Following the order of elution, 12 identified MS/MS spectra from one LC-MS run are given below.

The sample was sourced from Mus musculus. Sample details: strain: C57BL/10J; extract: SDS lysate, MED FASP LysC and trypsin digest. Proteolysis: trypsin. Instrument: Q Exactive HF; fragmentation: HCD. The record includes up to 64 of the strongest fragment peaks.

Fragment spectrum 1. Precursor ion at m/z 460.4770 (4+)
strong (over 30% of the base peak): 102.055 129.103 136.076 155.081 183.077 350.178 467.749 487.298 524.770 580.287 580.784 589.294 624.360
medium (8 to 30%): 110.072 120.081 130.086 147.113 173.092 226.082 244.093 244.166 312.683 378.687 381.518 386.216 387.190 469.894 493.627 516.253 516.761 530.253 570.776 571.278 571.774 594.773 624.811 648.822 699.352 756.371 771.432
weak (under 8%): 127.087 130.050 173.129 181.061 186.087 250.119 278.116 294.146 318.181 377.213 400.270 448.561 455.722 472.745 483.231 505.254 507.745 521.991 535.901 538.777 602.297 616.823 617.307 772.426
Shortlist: {"ENLGQGVMVHRHEGM(ox)K picked at isotope +1": 0.90, "ENLGQGVMVHRH(ox)EGMK picked at isotope +1": 0.05}
Same sequence; the site is what is uncertain.
Intensity explained: 20%
Protein: Epoxide hydrolase 1 (Ephx1, Q9D379)
Residues: 376-391
Order not shown by the fragments: E1-N2, L3-Q5, G6-V7, R11-G14
Ions assigned, assuming the first: 102.055 a1 | 110.072 imm H | 129.103 y1-18 | 130.086 y1-17 | 147.113 y1 | 226.082 b2-18 | 244.093 b2 | 294.146 y2 | 387.190 y6^2+ | 455.722 y7^2+ | 505.254 y8^2+ | 538.777 y9-64^2+ | 570.776 y9^2+ | 571.278 y9^2+ 13C | 616.823 y11-64^2+ | 648.822 y11^2+

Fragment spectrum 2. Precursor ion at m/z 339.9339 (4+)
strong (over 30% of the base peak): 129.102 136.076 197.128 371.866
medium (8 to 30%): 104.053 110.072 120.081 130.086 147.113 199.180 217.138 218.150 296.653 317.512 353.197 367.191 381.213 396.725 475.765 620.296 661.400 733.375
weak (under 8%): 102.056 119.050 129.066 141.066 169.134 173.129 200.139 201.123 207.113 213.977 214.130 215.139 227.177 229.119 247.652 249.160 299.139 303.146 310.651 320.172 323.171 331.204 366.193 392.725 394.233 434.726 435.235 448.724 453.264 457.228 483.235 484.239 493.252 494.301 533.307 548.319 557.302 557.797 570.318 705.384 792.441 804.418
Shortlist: {"ELYYRHIYAK picked at isotope +1": 0.99}
Intensity explained: 57%
Protein: Eukaryotic translation initiation factor 3 subunit L (Eif3l, Q8QZY1)
Residues: 134-143
Order not shown by the fragments: E1-L2, R5-H6
Ions assigned: 102.056 a1 | 110.072 imm H | 129.102 y1-18 | 130.086 y1-17 | 136.076 imm Y | 147.113 y1 | 200.139 y2-18 | 201.123 y2-17 | 215.139 a2 | 218.150 y2 | 247.652 y4^2+ | 317.512 y7^3+ | 320.172 int(YR) | 371.866 y8^3+ | 381.213 y3 | 394.233 y6^2+ | 457.228 int(YRH) | 475.765 y7^2+ | 483.235 int(YYR) | 494.301 y4 | 557.302 y8^2+ | 570.318 int(YRHI) | 620.296 int(YYRH)

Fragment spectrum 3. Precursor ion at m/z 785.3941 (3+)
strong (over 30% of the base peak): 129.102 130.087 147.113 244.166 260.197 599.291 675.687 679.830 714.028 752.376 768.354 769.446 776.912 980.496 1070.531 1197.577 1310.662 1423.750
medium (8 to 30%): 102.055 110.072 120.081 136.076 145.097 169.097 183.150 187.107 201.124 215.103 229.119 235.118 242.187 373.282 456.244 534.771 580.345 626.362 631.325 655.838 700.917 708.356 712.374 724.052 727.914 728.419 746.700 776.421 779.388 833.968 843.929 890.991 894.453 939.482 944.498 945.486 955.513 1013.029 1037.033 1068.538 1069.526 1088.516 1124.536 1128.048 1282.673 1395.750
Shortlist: {"VDN(deam)DENEHQLSLRTVSLGAGAK": 0.90}
Intensity explained: 35%
Protein: Nucleophosmin (Npm1, Q61937)
Residues: 33-54
Order not shown by the fragments: Q9-L10, S11-A21
Ions assigned: 102.055 imm E | 110.072 imm H | 129.102 y1-18 | 130.087 y1-17 | 147.113 y1 | 187.107 a2 | 201.124 y2-17 | 215.103 b2 | 580.345 y12^2+ | 675.687 y19^3+ | 700.917 y14^2+ | 714.028 y20^3+ | 769.446 y15^2+ | 779.388 parent-18^3+ | 833.968 y16^2+ | 890.991 y17^2+ | 955.513 y18^2+ | 1013.029 y19^2+ | 1070.531 y20^2+ | 1128.048 y21^2+

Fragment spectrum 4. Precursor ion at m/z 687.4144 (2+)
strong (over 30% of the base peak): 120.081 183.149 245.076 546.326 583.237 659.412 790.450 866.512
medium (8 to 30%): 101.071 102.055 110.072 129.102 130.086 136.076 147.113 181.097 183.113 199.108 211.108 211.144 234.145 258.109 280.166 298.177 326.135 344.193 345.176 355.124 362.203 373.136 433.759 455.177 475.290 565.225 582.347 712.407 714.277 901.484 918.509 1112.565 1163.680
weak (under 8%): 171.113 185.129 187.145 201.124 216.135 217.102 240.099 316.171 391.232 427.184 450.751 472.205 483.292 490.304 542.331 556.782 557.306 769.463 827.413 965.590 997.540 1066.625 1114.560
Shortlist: {"PLPTVPGGLGPIQK": 0.99}
Intensity explained: 33%
Protein: T-complex protein 11-like protein 1 (Tcp11l1, Q8BTG3)
Residues: 461-474
Order not shown by the fragments: P1-L2, G7-L9, G10-Q13
Ions assigned: 101.071 imm Q | 129.102 y1-18 | 130.086 y1-17 | 147.113 y1 | 183.149 a2 | 211.144 b2 | 280.166 int(PTV-18) | 298.177 int(PTV) | 391.232 b4-18 | 433.759 y9^2+ | 483.292 y10^2+ | 490.304 b5-18 | 542.331 y5 | 582.347 y12^2+ | 769.463 y8 | 866.512 y9 | 965.590 y10 | 1066.625 y11 | 1163.680 y12

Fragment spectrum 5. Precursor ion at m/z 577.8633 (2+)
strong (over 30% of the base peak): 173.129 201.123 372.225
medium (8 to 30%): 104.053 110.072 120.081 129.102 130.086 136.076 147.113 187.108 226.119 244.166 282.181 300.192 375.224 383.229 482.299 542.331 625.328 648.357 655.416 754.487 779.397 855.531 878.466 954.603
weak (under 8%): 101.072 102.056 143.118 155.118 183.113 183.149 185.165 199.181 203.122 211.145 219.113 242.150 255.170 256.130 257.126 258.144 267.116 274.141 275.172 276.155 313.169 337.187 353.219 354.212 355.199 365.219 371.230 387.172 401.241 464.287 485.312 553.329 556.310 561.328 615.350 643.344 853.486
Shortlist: {"SLVTVLGIPQK": 0.99}
Intensity explained: 66%
Protein: Cell adhesion molecule 3 (Cadm3, Q99N28)
Residues: 120-130
Order not shown by the fragments: S1-L2
Ions assigned: 101.072 imm Q | 129.102 y1-18 | 130.086 y1-17 | 147.113 y1 | 173.129 a2 | 183.113 b2-18 | 183.149 int(IP-28) | 201.123 b2 | 211.145 int(IP) | 226.119 int(PQ) | 258.144 y2-17 | 275.172 y2 | 282.181 b3-18 | 300.192 b3 | 354.212 y3-18 | 355.199 y3-17 | 371.230 int(TVLG) | 372.225 y3 | 383.229 b4-18 | 401.241 b4 | 482.299 b5-18 | 485.312 y4 | 542.331 y5 | 655.416 y6 | 754.487 y7 | 855.531 y8 | 954.603 y9

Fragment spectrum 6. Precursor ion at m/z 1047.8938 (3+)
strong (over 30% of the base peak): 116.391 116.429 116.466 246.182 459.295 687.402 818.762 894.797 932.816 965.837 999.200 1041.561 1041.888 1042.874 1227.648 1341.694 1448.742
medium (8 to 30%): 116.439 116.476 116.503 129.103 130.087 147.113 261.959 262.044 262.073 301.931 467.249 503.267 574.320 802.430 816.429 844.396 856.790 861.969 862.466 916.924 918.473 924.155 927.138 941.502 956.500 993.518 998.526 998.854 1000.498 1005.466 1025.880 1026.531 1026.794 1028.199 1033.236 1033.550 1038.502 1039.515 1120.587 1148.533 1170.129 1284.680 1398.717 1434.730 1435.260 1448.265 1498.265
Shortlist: {"REIAGATPHITAAEGRLHNMIVDLDNVVK picked at isotope +1": 0.90}
Intensity explained: 37%
Protein: MICOS complex subunit Mic60 (Immt, Q8CAQ8)
Residues: 314-342
Order not shown by the fragments: R1-H9, I10-E14, G15-R16, L17-H18, M20-I21
Ions assigned: 129.103 y1-18 | 130.087 y1-17 | 147.113 y1 | 246.182 y2 | 459.295 y4 | 467.249 b9^2+ | 574.320 y5 | 687.402 y6 | 802.430 y7 | 816.429 b16^2+ | 861.969 y15^2+ | 862.466 y15^2+ 13C | 941.502 b18^2+ | 998.526 b19^2+ | 1041.561 parent-18^3+ | 1041.888 parent-17^3+ | 1120.587 b21^2+ | 1170.129 b22^2+ | 1227.648 b23^2+ | 1341.694 b25^2+ | 1398.717 b26^2+ | 1448.265 b27^2+

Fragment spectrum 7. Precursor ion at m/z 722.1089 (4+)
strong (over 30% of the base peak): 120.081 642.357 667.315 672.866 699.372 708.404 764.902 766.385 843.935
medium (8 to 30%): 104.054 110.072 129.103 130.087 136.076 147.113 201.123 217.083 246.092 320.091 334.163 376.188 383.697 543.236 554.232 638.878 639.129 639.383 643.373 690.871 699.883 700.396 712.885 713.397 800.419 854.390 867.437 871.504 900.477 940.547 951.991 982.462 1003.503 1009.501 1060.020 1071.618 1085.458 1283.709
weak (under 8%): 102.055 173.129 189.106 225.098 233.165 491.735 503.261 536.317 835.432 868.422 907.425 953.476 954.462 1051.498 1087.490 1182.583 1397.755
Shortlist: {"SHSNQLVTDCISAMNPDTVLRVGGAGNK picked at isotope +1": 0.99}
Intensity explained: 62%
Protein: 3'(2'),5'-bisphosphate nucleotidase 1 (Bpnt1, Q9Z0S1)
Residues: 197-224
Order not shown by the fragments: S1-H2, S3-Q5, P16-D17, T18-V19, L20-V22, G23-N27
Ions assigned: 104.054 imm M | 110.072 imm H | 129.103 y1-18 | 130.087 y1-17 | 147.113 y1 | 173.129 int(VT-28) | 201.123 int(VT) | 217.083 int(TD) | 225.098 b2 | 246.092 int(MN) | 320.091 int(TDC) | 334.163 b6^2+ | 383.697 b7^2+ | 491.735 b9^2+ | 503.261 y6 | 536.317 y11^2+ | 543.236 b10^2+ | 554.232 b5 | 642.357 y13^2+ | 667.315 b6 | 690.871 y14-17^2+ | 699.372 y14^2+ | 764.902 y15^2+ | 766.385 b7 | 800.419 y16^2+ | 835.432 y17-17^2+ | 843.935 y17^2+ | 867.437 b8 | 871.504 y9 | 900.477 y18^2+ | 951.991 y19^2+ | 954.462 a9 | 982.462 b9 | 1009.501 y20^2+ | 1051.498 y21-17^2+ | 1060.020 y21^2+ | 1071.618 y11 | 1085.458 b10 | 1182.583 b22-18^2+ | 1283.709 y13 | 1397.755 y14

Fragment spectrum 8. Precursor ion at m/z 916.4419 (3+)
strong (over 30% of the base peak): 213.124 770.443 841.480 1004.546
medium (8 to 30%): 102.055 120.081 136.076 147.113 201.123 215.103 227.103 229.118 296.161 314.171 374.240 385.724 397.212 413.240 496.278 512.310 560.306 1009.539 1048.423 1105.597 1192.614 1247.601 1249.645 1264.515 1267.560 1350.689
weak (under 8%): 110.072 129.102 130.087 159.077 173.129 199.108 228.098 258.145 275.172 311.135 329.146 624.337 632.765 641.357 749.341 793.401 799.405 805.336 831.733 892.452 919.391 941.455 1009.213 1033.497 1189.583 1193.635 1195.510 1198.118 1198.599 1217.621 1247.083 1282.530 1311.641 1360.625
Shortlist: {"VEGDTCSLNEFSITGSTYAPIGEVQK picked at isotope +2": 0.99}
Intensity explained: 62%
Protein: Sarcoplasmic/endoplasmic reticulum calcium ATPase 2 (Atp2a2, O55143)
Residues: 372-397
Order not shown by the fragments: V1-E2, G3-L8, P20-I21, G22-E23
Ions assigned: 102.055 imm E | 120.081 imm F | 129.102 y1-18 | 130.087 y1-17 | 136.076 imm Y | 147.113 y1 | 159.077 int(TG) | 201.123 a2 | 229.118 b2 | 258.145 a3 | 275.172 y2 | 374.240 y3 | 385.724 y7^2+ | 397.212 int(PIGE) | 496.278 int(PIGEV) | 560.306 y5 | 624.337 int(PIGEVQ) | 770.443 y7 | 805.336 b8 | 841.480 y8 | 919.391 b9 | 1004.546 y9 | 1048.423 b10 | 1105.597 y10 | 1192.614 y11 | 1195.510 b11 | 1249.645 y12 | 1264.515 b12-18 | 1282.530 b12 | 1350.689 y13

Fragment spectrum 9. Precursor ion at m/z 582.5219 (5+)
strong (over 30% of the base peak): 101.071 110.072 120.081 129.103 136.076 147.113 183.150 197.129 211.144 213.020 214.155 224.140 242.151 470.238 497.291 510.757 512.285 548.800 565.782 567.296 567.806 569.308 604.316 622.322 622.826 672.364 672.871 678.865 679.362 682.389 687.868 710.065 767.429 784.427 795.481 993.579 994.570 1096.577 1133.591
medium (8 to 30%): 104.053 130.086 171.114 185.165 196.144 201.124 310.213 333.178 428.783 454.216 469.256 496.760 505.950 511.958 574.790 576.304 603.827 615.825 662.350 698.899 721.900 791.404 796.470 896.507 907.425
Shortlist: {"QLPEGNICRHLLPLVQCPTLIVHGEK picked at isotope +1": 0.99}
Intensity explained: 62%
Protein: Serine hydrolase BPHL (Bphl, Q8R164)
Residues: 218-243
Order not shown by the fragments: Q1-L2, P3-H10, P13-L14, V15-Q16, G24-E25
Ions assigned: 101.071 a1 | 110.072 imm H | 129.103 y1-18 | 130.086 y1-17 | 147.113 y1 | 183.150 int(LP-28) | 211.144 int(LP) | 214.155 a2 | 224.140 b2-18 | 242.151 b2 | 310.213 int(PLV) | 333.178 y3 | 470.238 y4 | 497.291 y9^2+ | 511.958 y14^3+ | 548.800 y10^2+ | 565.782 b10-18^2+ | 569.308 y5 | 574.790 b10^2+ | 603.827 y11-18^2+ | 604.316 y11-17^2+ | 622.322 b11-18^2+ | 622.826 b11-17^2+ | 662.350 y12^2+ | 678.865 b12-18^2+ | 679.362 b12-17^2+ | 682.389 y6 | 687.868 b12^2+ | 767.429 y14^2+ | 784.427 b14-17^2+ | 795.481 y7 | 896.507 y8 | 993.579 y9 | 1096.577 y10

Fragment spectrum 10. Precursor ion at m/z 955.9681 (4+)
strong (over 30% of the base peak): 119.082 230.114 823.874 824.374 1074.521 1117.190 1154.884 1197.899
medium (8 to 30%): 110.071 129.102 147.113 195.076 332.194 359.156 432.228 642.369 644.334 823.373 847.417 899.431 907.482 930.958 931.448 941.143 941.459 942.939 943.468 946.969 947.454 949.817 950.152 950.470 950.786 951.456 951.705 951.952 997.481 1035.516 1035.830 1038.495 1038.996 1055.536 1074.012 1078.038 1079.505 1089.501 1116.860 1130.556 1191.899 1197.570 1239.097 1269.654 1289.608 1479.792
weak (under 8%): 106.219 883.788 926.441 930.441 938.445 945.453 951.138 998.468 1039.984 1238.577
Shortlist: {"TQELNMLREQTSELASELQHRQAEYEELMGQK picked at isotope +1": 0.85}
Intensity explained: 46%
Protein: GRIP1-associated protein 1 (Gripap1, Q8VD04)
Residues: 318-349
Order not shown by the fragments: T1-Q2, N5-R8, E9-T11, S12-E13, S16-E17, L18-E24, Y25-M29, G30-Q31
Ions assigned: 110.071 imm H | 129.102 y1-18 | 147.113 y1 | 230.114 b2 | 332.194 y3 | 359.156 b3 | 930.441 y15^2+ | 945.453 y24^3+ | 951.456 parent-17^4+ | 951.705 parent-17^4+ 13C | 951.952 parent-17^4+ 13C2 | 997.481 y8 | 1038.495 y17^2+ | 1038.996 y17^2+ 13C | 1074.012 y18^2+ | 1074.521 y18^2+ 13C | 1116.860 y28^3+ | 1117.190 y28^3+ 13C | 1130.556 y19^2+ | 1197.570 y30^3+ | 1197.899 y30^3+ 13C | 1238.577 y21^2+ | 1239.097 b21-18^2+

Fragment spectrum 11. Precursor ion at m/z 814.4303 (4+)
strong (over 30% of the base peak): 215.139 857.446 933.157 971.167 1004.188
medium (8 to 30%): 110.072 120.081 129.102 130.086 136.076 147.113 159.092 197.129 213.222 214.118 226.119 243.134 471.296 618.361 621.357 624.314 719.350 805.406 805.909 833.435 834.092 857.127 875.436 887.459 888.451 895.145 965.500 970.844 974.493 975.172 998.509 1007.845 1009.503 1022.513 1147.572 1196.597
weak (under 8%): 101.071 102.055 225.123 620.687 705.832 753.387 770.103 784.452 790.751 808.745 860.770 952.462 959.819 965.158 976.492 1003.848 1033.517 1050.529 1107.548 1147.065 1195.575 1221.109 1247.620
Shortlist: {"ELVNNLAEIYGRIEREHQISPGDFPNLK picked at isotope +3": 0.85}
Intensity explained: 39%
Protein: EH domain-containing protein 3 (Ehd3, Q9QXY6)
Residues: 330-357
Order not shown by the fragments: E1-L2, N4-L6, E8-I19, P21-D23, P25-L27
Ions assigned: 101.071 imm Q | 102.055 a1 | 110.072 imm H | 120.081 imm F | 129.102 y1-18 | 130.086 y1-17 | 136.076 imm Y | 147.113 y1 | 215.139 a2 | 225.123 b2-18 | 243.134 b2 | 471.296 y4 | 618.361 y5 | 833.435 y21^3+ | 857.127 y22^3+ | 875.436 y15-17^2+ | 887.459 y8 | 970.844 y25^3+ | 974.493 y9 | 1003.848 y26^3+ | 1004.188 y26^3+ 13C

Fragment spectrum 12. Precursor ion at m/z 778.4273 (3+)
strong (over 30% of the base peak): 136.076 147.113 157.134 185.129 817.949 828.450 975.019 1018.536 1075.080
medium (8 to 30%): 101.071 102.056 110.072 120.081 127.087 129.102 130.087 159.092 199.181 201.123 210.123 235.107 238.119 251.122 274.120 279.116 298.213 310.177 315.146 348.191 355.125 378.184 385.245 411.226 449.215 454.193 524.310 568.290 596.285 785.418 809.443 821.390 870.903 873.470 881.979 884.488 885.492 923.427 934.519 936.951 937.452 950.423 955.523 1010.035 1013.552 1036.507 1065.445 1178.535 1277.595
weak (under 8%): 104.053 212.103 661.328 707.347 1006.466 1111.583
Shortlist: {"ALISWQPPRAAIENYVLTYK": 0.90}
Intensity explained: 58%
Protein: Tenascin-R (Tnr, Q8BYI9)
Residues: 1057-1076
Order not shown by the fragments: A1-L2, P7-V16
Ions assigned: 101.071 imm Q | 102.056 imm E | 129.102 y1-18 | 130.087 y1-17 | 136.076 imm Y | 147.113 y1 | 157.134 a2 | 159.092 imm W | 185.129 b2 | 201.123 int(IS) | 274.120 int(SW) | 298.213 b3 | 310.177 y2 | 315.146 int(WQ) | 385.245 b4 | 411.226 y3 | 524.310 y4 | 809.443 y14-17^2+ | 817.949 y14^2+ | 873.470 y15-17^2+ | 881.979 y15^2+ | 975.019 y16^2+ | 1018.536 y17^2+ | 1075.080 y18^2+